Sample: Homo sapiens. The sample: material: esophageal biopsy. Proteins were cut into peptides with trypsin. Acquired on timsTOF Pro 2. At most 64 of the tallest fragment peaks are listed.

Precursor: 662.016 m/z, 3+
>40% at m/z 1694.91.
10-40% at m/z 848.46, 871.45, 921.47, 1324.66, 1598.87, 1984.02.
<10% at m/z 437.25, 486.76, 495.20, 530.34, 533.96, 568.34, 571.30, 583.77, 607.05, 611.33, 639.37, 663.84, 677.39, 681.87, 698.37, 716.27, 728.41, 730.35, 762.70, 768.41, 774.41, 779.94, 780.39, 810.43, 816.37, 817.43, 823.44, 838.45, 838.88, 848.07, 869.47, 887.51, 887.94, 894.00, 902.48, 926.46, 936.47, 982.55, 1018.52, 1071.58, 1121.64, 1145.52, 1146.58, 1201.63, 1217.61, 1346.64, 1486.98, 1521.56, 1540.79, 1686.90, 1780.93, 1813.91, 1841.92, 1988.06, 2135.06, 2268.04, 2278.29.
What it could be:
  AAM[+15.9949]PPQIIQFPEDQKVR, probability 90%
Mods: oxidation on M3
Formula: C88H142N24O26S
Monoisotopic mass: 1983.0248 Da
Share of listed intensity explained: 39%
Measured neutral mass: 1983.026 Da
Order not fixed by the main ion series: P4-I8, E12-D13, Q14-R17
Peak identities:
y4+	530.34
y6+	774.41
y7+	871.45
y8+	1018.52
y9+	1146.58
y14+	1694.91
y15+	1841.92
y15++	921.47
b8+	838.45
parent+	1984.02